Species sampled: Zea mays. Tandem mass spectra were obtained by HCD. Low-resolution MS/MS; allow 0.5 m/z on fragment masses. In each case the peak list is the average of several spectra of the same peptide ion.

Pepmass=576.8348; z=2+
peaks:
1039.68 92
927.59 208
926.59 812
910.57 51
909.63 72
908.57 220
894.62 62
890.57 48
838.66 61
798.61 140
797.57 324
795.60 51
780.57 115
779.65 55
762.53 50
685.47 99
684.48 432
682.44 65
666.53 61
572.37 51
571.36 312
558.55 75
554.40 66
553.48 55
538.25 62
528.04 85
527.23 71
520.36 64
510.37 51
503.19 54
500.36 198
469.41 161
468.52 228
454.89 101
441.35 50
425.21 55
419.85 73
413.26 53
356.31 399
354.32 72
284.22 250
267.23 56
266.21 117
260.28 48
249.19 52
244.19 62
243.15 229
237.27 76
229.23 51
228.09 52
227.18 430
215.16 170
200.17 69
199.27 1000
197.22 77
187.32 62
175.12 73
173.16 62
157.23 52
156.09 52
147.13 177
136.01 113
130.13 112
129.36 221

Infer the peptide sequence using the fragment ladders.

Converting the precursor at m/z 576.8348 (2+) to neutral mass gives 1151.655 Da.

y fragments, read from the C-terminus, starting with one water and one proton (19.018):
y1 147.13: +128.11 = K/Q
y2 284.22: +137.09 = H
y3 413.26: +129.04 = E
y4 500.36: +87.10 = S
y5 571.36: +71.00 = A
y6 684.48: +113.12 = L/I
y7 797.57: +113.09 = L/I
y8 926.59: +129.02 = E
y9 1039.68: +113.09 = L/I
Going from the last y ion to the whole peptide (MH+): 112.98 = L/I

b ions read from the N-terminal end; the starting point is a proton (1.007):
b2 227.18: +226.17 = a gap that may be E + P, or L/I + L/I (this step gives no order)
b3 356.31: +129.13 = E
b4 469.41: +113.10 = L/I

The peptide comes out as IIEILASEHK, calculated mass 1151.655 Da. The mass differences alone cannot distinguish L from I or K from Q.

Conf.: 99%
Labelled peaks: y1 = 147.13, a2 = 199.27, b2 = 227.18, y2-H2O = 266.21, y2 = 284.22, b3 = 356.31, y3 = 413.26, a4 = 441.35, y8-H2O^2 = 454.89, b4 = 469.41, y4 = 500.36, y9^2 = 520.36, y5 = 571.36, y5 isotope = 572.37, y6-H2O = 666.53, y6 = 684.48, y6 isotope = 685.47, y7-NH3 = 780.57, y7 = 797.57, y7 isotope = 798.61, y8-H2O = 908.57, y8 = 926.59, y8 isotope = 927.59, y9 = 1039.68